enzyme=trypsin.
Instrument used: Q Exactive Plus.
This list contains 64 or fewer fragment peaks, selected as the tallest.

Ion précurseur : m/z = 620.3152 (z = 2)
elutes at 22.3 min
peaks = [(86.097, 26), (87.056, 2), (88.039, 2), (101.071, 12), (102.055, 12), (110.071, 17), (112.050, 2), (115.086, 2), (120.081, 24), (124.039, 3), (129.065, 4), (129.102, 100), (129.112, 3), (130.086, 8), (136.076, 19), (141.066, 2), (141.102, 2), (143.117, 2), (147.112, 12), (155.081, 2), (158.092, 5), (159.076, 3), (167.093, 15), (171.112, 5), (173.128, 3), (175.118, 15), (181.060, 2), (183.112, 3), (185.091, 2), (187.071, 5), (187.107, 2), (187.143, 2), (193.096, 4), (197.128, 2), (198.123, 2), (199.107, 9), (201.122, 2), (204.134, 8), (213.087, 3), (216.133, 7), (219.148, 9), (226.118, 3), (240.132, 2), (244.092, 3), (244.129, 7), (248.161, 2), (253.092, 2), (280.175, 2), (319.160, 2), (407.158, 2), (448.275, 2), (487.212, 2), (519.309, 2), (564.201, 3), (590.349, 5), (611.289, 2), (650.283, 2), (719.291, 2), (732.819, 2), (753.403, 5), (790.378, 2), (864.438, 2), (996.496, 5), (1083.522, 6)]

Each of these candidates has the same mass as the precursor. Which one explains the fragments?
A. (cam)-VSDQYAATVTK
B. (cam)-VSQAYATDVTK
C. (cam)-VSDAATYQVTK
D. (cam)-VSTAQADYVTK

(cam)-VSDQYAATVTK, candidate A. In terms of matched b and y ions, the counts are 11 for A, 5 for B, 5 for C and 5 for D.

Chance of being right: 0.90
Explained peaks:
- 129.102: a1
- 136.076: immonium Y
- 101.071: immonium Q
- 147.112: y1
- 130.086: y1-NH3
- 216.133: a2
- 244.129: b2
- 1083.522: y10
- 590.349: y6
- 996.496: y9
- 753.403: y7
- 226.118: b2-H2O
- 244.092: internal DQ
- 173.128: internal TV-CO
- 183.112: internal TV-H2O
- 864.438: y8-NH3
- 88.039: immonium D
- 519.309: y5
- 650.283: b5
- 448.275: y4
- 201.122: internal TV
- 248.161: y2
- 487.212: b4